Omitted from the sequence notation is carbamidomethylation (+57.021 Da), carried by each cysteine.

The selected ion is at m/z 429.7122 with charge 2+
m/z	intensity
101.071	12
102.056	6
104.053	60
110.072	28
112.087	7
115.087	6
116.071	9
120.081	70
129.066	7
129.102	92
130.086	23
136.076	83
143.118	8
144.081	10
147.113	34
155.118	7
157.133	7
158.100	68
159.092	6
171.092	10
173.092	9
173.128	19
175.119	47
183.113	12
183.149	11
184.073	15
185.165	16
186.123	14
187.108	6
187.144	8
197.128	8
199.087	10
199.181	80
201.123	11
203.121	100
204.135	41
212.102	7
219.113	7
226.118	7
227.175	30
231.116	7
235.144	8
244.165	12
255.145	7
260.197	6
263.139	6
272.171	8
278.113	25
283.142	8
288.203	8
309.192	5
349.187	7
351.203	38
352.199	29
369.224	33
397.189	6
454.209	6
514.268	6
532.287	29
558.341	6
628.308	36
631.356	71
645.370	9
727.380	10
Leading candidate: MVGGYFGK, probability 0.99
Error: -0.8 ppm | Species: Neurospora crassa | Measured neutral mass: 857.410 Da | Order not shown by the fragments: none
Peak annotations: 203.121 a2; 129.102 y1-H2O; 136.076 imm. Y; 120.081 imm. F; 104.053 imm. M; 204.135 y2; 351.203 y3; 628.308 y6; 147.113 y1; 278.113 int GGY; 130.086 y1-NH3; 186.123 y2-H2O; 727.380 y7; 231.116 b2; 514.268 y4; 187.108 y2-NH3

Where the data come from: The sample derives from Neurospora crassa. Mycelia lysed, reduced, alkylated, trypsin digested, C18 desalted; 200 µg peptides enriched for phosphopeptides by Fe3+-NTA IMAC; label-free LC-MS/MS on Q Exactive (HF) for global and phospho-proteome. Experimental condition: strain: FGSC 2489; genotype: wild type; medium: Vogel's salts, pre-grown on 2% sucrose; treatment: glucomannodextrins; dose: 2 mM; time: 2 minute. The proteins were cleaved with trypsin.